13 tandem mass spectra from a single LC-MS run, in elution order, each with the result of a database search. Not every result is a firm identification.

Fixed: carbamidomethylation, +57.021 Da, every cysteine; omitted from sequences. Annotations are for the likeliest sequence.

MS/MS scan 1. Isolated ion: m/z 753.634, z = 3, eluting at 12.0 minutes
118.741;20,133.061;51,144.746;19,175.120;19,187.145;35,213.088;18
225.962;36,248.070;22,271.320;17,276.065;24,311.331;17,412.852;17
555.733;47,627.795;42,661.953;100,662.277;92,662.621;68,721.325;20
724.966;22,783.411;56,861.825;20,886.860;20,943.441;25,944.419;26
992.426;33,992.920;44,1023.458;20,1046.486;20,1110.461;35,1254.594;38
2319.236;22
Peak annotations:
- y1 +R, 175.120
- y7, 783.411
- y8 +C, 943.441
- y11 +PDV, 1254.594
- y11 2+, 627.795
- y18 2+, 992.426
- y18 3+, 661.953
- b2 +DC, 276.065
- a2, 248.070
- y18 2+ 13C, 992.920
Proposed sequence: DCPDGSDEEPDVCPHSTVSR
Certainty: fairly confident

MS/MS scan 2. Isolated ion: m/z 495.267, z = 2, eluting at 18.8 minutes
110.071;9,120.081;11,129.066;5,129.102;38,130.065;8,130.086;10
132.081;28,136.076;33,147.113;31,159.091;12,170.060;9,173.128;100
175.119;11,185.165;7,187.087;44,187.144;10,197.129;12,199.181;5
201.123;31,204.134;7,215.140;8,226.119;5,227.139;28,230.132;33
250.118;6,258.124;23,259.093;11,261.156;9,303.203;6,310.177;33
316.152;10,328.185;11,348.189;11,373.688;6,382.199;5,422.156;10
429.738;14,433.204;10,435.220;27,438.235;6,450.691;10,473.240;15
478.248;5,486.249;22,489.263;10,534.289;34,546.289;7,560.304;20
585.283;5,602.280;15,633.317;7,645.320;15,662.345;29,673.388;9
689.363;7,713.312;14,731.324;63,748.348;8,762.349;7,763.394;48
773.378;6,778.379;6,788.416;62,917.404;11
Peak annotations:
- y1 +K, 147.113
- y2 +N, 261.156
- y3 +S, 348.189
- y4 +S, 435.220
- y5 +V, 534.289
- y6 +Q, 662.345
- y7 +T, 763.394
- y7 2+, 382.199
- b2 +(ac)-AL, 227.139
- b3 +T, 328.185
- y1-H2O, 129.102
- y1-NH3, 130.086
- y6-NH3, 645.320
- y7-NH3 2+, 373.688
- y8-H2O 2+, 429.738
- b3-H2O, 310.177
- b4-H2O, 438.235
Proposed sequence: (ac)-ALTQVSSNK
Certainty: confident
Probably co-isolated: TVDLAGEVGK [z=2] - b2 201.123, y2 204.134, y3 303.203, b3 316.152, y5 489.263, y6 560.304, y7 673.388, y8 788.416

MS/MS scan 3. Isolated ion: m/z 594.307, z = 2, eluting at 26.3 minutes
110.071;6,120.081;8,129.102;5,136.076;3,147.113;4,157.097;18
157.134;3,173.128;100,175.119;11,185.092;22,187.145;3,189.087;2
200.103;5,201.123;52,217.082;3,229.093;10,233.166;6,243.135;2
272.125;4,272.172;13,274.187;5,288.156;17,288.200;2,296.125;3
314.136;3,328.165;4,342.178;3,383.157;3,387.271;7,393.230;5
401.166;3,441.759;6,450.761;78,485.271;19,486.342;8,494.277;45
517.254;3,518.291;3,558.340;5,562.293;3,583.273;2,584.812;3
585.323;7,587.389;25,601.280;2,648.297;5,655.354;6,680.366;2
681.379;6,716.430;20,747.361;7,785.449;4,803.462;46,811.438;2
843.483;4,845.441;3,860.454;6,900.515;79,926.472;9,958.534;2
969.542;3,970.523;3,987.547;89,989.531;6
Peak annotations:
- y1 +R, 175.119
- y4 +MPN, 517.254
- y5 +M, 648.297
- y6 +V, 747.361
- y7 +L, 860.454
- b2 +AQ, 200.103
- b3 +Q, 328.165
Proposed sequence: AQQLVMMPNR
Certainty: fairly confident
Probably co-isolated: SISPSETVIVR [z=2] - b2 201.123, y2 274.187, b3 288.156, y3 387.271, y4 486.342, y5 587.389, b6 601.280, y6 716.430, y7 803.462, y8 900.515, y9 987.547

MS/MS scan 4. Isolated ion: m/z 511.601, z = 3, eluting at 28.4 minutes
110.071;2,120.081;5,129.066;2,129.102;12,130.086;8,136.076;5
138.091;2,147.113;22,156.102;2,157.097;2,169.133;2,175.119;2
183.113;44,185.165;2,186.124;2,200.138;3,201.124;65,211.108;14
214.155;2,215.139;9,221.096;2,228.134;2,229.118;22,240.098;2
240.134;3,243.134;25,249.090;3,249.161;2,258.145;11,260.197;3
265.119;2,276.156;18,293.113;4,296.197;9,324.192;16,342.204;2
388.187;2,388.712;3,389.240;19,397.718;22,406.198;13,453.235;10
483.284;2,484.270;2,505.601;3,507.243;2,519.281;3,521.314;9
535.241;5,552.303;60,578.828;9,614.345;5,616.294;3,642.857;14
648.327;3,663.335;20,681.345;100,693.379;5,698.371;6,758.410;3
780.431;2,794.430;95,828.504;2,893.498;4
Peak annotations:
- y1 +K, 147.113
- y2 +L, 260.197
- y7, 828.504
- y9 2+ +GR, 521.314
- y10 2+ +D, 578.828
- y11 2+ +A, 614.345
- y12 2+ +G, 642.857
- y13 2+ +T, 693.379
- b2 +M(ox)T, 249.090
- y1-H2O, 129.102
- y1-NH3, 130.086
- a2, 221.096
- parent-H2O 3+, 505.601
- immonium F, 120.081
Proposed sequence: M(ox)TGADGRPPNFLLK
Certainty: fairly confident
Probably co-isolated: EVIEYLEK [z=2] - b2 229.118, y2 276.156, b3 342.204, y3 389.240, y4 552.303, y5 681.345, y6 794.430, y7 893.498

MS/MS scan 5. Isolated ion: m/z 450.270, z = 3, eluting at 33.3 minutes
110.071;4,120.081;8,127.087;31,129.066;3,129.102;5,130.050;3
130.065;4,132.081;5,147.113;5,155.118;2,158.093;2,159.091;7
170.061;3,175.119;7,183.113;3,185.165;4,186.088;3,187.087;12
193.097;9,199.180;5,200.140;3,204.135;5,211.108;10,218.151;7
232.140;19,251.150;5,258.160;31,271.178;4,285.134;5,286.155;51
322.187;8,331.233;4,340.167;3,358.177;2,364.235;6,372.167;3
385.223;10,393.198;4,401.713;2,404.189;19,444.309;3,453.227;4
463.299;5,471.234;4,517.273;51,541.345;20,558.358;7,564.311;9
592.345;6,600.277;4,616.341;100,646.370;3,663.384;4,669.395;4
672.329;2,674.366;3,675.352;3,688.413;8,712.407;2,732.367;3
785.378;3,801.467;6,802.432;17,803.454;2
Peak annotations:
- y1 +K, 147.113
- y2 +A, 218.151
- y3 +I, 331.233
- y4 +L, 444.309
- y5 +N, 558.358
- b2 +IH, 251.150
- b3 +L, 364.235
- b4 +V, 463.299
- b5 +E, 592.345
- b6 +A, 663.384
- y1-H2O, 129.102
- y2-H2O, 200.140
- y6-NH3, 669.395
- immonium H, 110.071
Proposed sequence: IHLVEAQNLIAK
Certainty: fairly confident
Probably co-isolated: HFSVEGQLEFR [z=3] - y1 175.119, b2 285.134, y2 322.187, b3 372.167, b4 471.234, y4 564.311, b5 600.277

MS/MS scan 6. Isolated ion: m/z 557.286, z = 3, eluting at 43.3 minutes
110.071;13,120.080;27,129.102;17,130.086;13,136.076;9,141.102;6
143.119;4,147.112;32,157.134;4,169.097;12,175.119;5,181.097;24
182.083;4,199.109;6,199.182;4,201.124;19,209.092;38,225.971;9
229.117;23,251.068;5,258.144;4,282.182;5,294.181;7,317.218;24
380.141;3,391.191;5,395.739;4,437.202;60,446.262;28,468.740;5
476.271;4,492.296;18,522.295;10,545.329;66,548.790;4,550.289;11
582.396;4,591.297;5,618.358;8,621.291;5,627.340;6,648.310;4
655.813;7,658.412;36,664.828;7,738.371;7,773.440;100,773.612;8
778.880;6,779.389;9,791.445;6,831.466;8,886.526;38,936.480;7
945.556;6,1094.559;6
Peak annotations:
- y1 +K, 147.112
- y4 +SIE, 476.271
- y5 +D, 591.297
- y6 +F, 738.371
- y8 +PT, 936.480
- y8 2+, 468.740
- y12 2+, 664.828
- y14 2+ +DL, 778.880
- b2 +LD, 229.117
- y1-H2O, 129.102
- y1-NH3, 130.086
- y2-H2O, 258.144
- y12-H2O 2+, 655.813
- a2, 201.124
- immonium H, 110.071
- immonium F, 120.080
Proposed sequence: LDLPHGTPTFDSIEK
Certainty: confident
Probably co-isolated: EPIDIVEGIK [z=2] - y3 317.218, y4 446.262, y5 545.329, y6 658.412, y7 773.440, y8 886.526

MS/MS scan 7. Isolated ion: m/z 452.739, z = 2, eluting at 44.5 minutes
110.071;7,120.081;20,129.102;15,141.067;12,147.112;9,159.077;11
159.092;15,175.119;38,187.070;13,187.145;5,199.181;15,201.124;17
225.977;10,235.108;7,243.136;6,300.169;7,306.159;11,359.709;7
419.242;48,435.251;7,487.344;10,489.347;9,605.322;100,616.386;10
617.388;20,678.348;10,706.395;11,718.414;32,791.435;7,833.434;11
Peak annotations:
- y1 +R, 175.119
- y2 +M, 306.159
- y3 +L, 419.242
- y4 +W, 605.322
- y5 +I, 718.414
- y5 2+, 359.709
- y6 +D, 833.434
- b2 +AD, 187.070
- a2, 159.077
- IW internal, 300.169
- immonium W, 159.092
Proposed sequence: ADIWLMR
Certainty: leaning
Not ruled out: ADLWLMR, doubtful
I/L variants: identical fragment masses.

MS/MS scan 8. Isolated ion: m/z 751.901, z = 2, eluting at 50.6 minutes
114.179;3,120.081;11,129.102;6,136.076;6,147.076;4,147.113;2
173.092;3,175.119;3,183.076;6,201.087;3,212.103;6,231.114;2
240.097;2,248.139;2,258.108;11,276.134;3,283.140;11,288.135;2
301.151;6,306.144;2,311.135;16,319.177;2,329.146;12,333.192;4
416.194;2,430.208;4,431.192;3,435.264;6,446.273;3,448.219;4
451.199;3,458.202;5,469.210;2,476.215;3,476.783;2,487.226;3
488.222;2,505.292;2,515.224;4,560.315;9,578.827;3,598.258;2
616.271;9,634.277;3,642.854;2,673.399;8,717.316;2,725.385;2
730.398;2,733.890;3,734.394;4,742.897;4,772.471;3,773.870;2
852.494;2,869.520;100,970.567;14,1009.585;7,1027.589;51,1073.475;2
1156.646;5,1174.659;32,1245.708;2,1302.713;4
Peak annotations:
- y1 +R, 175.119
- y3 +GT, 333.192
- y4 +L, 446.273
- y5 +N, 560.315
- y6 +I, 673.399
- y7 +V, 772.471
- y8 +P, 869.520
- y8 2+, 435.264
- y9 +T, 970.567
- y10 +G, 1027.589
- y11 +F, 1174.659
- y13 +GA, 1302.713
- b2 +EA, 201.087
- b3 +G, 258.108
- b4 +A, 329.146
- b5 +F, 476.215
- y8-NH3, 852.494
- y9-H2O 2+, 476.783
- y10-H2O, 1009.585
- y10-H2O 2+, 505.292
- y11-H2O, 1156.646
- y11-H2O 2+, 578.827
- y13-H2O 2+, 642.854
- b2-H2O, 183.076
- b3-H2O, 240.097
- b4-H2O, 311.135
- b5-H2O, 458.202
- b6-H2O, 515.224
- b7-H2O, 616.271
- a2, 173.092
- a4, 301.151
- a5, 448.219
- parent-H2O 2+, 742.897
- GAF internal, 276.134
- FGT-H2O internal, 288.135
- FGT internal, 306.144
- immonium F, 120.081
Proposed sequence: EAGAFGTPVINLGTR
Certainty: confident

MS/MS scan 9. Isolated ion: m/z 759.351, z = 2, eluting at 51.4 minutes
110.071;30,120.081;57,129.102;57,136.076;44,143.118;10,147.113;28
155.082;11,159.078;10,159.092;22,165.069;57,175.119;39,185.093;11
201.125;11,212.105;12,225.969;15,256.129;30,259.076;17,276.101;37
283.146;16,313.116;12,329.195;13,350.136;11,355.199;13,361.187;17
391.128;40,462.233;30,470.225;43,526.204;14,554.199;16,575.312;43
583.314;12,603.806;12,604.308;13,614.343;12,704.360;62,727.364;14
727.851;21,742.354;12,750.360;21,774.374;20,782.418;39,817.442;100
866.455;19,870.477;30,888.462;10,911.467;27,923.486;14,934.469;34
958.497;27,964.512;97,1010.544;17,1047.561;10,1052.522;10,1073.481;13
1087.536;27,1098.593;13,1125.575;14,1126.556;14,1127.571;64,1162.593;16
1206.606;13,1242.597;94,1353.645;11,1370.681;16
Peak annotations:
- y1 +R, 175.119
- y3 +GE, 361.187
- y4 +T, 462.233
- y5 +L, 575.312
- y6 +E, 704.360
- y7 +L, 817.442
- y8 +F, 964.512
- y9 +Y, 1127.571
- y10 +D, 1242.597
- y11 +Q, 1370.681
- b2 +M(ox)Q, 276.101
- b3 +D, 391.128
- b4 +Y, 554.199
- y11-NH3, 1353.645
- b2-CH4SO, 212.105
- b2-NH3, 259.076
- parent-H2O 2+, 750.360
- TG internal, 159.078
- immonium F, 120.081
- immonium Y, 136.076
Proposed sequence: M(ox)QDYFLELTGER
Certainty: confident

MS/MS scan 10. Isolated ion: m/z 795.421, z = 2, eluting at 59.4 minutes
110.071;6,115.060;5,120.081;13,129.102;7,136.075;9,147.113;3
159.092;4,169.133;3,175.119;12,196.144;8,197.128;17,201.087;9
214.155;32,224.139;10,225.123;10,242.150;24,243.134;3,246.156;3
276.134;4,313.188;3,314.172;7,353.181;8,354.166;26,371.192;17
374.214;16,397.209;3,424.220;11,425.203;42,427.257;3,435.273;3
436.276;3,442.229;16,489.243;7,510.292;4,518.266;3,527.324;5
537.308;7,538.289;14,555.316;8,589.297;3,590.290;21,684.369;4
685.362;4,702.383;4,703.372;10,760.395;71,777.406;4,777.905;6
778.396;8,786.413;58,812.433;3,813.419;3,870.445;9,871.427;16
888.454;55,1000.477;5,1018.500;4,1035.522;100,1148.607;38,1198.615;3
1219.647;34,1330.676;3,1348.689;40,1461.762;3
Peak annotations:
- y1 +R, 175.119
- y2 +A, 246.156
- y3 +Q, 374.214
- y4 +D, 489.243
- y5 +T, 590.290
- y6 +L, 703.372
- y7 +G, 760.395
- y8 +Q, 888.454
- y9 +F, 1035.522
- y9 2+, 518.266
- y10 +L, 1148.607
- y11 +A, 1219.647
- y12 +E, 1348.689
- y13 +L, 1461.762
- b2 +QL, 242.150
- b3 +E, 371.192
- b4 +A, 442.229
- b5 +L, 555.316
- b6 +F, 702.383
- y8-NH3, 871.427
- y9-NH3, 1018.500
- y12-H2O, 1330.676
- b2-H2O, 224.139
- b2-NH3, 225.123
- b3-H2O, 353.181
- b3-NH3, 354.166
- b4-H2O, 424.220
- b4-NH3, 425.203
- b5-H2O, 537.308
- b5-NH3, 538.289
- b6-H2O, 684.369
- b6-NH3, 685.362
- b7-H2O, 812.433
- b7-NH3, 813.419
- b11-H2O, 1198.615
- a2, 214.155
- parent-H2O 2+, 786.413
- EA internal, 201.087
- LE internal, 243.134
- FQ internal, 276.134
- LEA internal, 314.172
- LEAL internal, 427.257
- immonium F, 120.081
Proposed sequence: QLEALFQGLTDQAR
Certainty: confident

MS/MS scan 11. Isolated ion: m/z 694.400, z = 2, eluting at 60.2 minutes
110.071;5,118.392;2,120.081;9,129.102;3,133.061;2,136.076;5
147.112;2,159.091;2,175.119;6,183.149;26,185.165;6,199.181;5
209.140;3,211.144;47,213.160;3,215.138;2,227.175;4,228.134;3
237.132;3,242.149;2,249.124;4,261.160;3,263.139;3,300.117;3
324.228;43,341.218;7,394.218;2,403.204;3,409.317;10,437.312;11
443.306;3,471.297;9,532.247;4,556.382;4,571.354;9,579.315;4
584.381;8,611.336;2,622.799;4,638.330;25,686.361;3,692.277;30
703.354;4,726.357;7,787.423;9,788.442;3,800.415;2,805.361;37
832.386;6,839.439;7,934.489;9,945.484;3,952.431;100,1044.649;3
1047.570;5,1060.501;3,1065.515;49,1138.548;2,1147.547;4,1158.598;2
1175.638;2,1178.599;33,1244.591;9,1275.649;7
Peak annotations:
- y1 +K, 147.112
- y7, 787.423
- y7 2+, 394.218
- y8 +F, 934.489
- y9 +I, 1047.570
- y10 +Q, 1175.638
- b2 +LV, 213.160
- b3 +Q, 341.218
- y1-H2O, 129.102
- y10-NH3, 1158.598
- y10-H2O 2+, 579.315
- a2, 185.165
- immonium F, 120.081
Proposed sequence: LVQIFPEDVSLK
Certainty: fairly confident
Probably co-isolated: LPLIFICENNR [z=2] - y1 175.119, b2 211.144, b3 324.228, y3 403.204, b4 437.312, y4 532.247, b5 584.381, y5 692.277, y6 805.361, y7 952.431, y8 1065.515, y9 1178.599, y10 1275.649

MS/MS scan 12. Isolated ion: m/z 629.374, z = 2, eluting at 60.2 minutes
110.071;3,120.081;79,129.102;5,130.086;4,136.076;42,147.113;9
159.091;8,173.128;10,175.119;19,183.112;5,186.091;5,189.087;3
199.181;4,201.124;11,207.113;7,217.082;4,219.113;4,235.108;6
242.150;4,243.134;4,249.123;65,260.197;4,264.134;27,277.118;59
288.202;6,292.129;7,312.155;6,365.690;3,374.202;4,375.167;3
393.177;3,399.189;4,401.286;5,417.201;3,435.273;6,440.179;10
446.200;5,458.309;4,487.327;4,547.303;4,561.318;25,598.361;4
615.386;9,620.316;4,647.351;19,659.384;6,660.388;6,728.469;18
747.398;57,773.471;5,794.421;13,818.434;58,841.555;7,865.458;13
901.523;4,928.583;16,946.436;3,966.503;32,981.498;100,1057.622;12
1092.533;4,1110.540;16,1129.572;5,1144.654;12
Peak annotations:
- y1 +K, 147.113
- y2 +I, 260.197
- y4 +NL, 487.327
- y5 +Q, 615.386
- y6 +I, 728.469
- y7 +L, 841.555
- y8 +S, 928.583
- y9 +E, 1057.622
- y10 +S, 1144.654
- b2 +LS, 201.124
- b4 +ES, 417.201
- y1-H2O, 129.102
- y1-NH3, 130.086
- y5-NH3, 598.361
- b2-H2O, 183.112
- b3-H2O, 312.155
- b4-H2O, 399.189
- a2, 173.128
Proposed sequence: LSESLIQNLIK
Certainty: fairly confident
Probably co-isolated: FEYAWCLIR [z=2] - y1 175.119, b2 277.118, y2 288.202, y3 401.286, b3 440.179, y4 561.318, y5 747.398, y6 818.434, y7 981.498, y8 1110.540

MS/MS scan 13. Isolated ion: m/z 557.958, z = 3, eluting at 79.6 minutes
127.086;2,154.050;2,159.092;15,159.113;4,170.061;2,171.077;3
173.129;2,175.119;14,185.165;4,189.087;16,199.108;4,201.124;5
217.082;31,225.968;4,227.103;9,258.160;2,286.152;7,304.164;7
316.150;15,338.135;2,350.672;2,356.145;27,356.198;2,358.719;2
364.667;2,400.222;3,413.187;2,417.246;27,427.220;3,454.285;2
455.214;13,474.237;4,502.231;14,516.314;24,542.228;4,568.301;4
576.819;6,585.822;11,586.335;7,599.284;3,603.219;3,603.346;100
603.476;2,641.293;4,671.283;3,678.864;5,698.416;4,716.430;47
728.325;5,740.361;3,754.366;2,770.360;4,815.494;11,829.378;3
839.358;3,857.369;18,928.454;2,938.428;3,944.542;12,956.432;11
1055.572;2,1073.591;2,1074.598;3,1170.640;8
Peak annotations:
- y1 +R, 175.119
- y2 +E, 304.164
- y3 +L, 417.246
- y4 +V, 516.314
- y5 +S, 603.346
- y6 +L, 716.430
- y6 2+, 358.719
- y7 +V, 815.494
- y8 +E, 944.542
- y9 +E, 1073.591
- y10 +P, 1170.640
- y10 2+, 585.822
- y11 2+ +W, 678.864
- b2 +SE, 217.082
- b3 +V, 316.150
- b4 +W, 502.231
- b5 +P, 599.284
- b6 +E, 728.325
- b7 +E, 857.369
- b8 +V, 956.432
- y2-H2O, 286.152
- y3-NH3, 400.222
- y6-H2O, 698.416
- y9-H2O, 1055.572
- y10-H2O 2+, 576.819
- b7-H2O, 839.358
- b8-H2O, 938.428
- a2, 189.087
- a4, 474.237
- a7, 829.378
- LS-CO internal, 173.129
- PE-CO internal, 199.108
- LS internal, 201.124
- PE internal, 227.103
- PEE-H2O internal, 338.135
- PEE internal, 356.145
- PEEV internal, 455.214
- WPEE internal, 542.228
- PEEVL internal, 568.301
- immonium W, 159.092
- y9 13C, 1074.598
Proposed sequence: SEVWPEEVLSVLER
Certainty: confident

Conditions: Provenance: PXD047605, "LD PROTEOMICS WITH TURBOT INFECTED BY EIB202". The sample material stems from Scophthalmus maximus. Sample details: material: liver lipid droplets; time: 48 hours post-injection; treatment: PBS injection (control). The proteins had been digested by trypsin. Recorded with HCD fragmentation (instrument: Q Exactive HF).